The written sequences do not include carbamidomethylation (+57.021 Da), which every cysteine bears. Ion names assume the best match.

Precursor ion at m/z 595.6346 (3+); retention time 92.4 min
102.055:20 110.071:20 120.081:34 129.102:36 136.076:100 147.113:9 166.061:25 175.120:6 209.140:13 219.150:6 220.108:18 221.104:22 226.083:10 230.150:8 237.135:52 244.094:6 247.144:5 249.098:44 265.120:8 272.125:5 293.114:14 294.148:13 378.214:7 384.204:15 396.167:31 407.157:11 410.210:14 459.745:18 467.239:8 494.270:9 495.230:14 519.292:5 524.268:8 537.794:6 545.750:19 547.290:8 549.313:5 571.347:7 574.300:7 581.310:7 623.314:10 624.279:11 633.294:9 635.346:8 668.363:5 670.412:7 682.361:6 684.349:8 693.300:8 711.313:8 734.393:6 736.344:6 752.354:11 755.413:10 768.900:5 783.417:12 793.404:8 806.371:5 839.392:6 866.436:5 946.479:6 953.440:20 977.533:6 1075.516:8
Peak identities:
* 102.055 = imm. E
* 110.071 = imm. H
* 120.081 = imm. F
* 129.102 = y(1)-H2O+
* 147.113 = y(1)+
* 221.104 = a(2)+
* 230.150 = y(2)-CH4SO+
* 249.098 = b(2)+
* 294.148 = y(2)+
* 384.204 = internal HFV
* 396.167 = b(3)+
* 467.239 = a(4)+
* 495.230 = b(4)+
* 537.794 = y(9)++
* 549.313 = y(10)-CH4SO++
* 571.347 = y(5)-CH4SO+
* 574.300 = parent-CH4SO+++
* 581.310 = y(10)++
* 624.279 = b(5)+
* 633.294 = b(11)++
* 635.346 = y(5)+
* 668.363 = internal PDKVDL
* 670.412 = y(6)-CH4SO+
* 693.300 = b(6)-H2O+
* 711.313 = b(6)+
* 768.900 = y(13)++
* 977.533 = y(8)+
Peptide call: (-18.01)-EHFVESPDKVDLIM(+15.99)K
Assignment confidence: 70%
Alternatives: another sequence or form (30%)
Observed mass: 1783.882 Da

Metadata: The origin of the sample is Saccharomyces cerevisiae. Recorded for this sample: material: mitochondria. Peptides were produced with trypsin as the protease. The measurements were made on Orbitrap Exploris 480.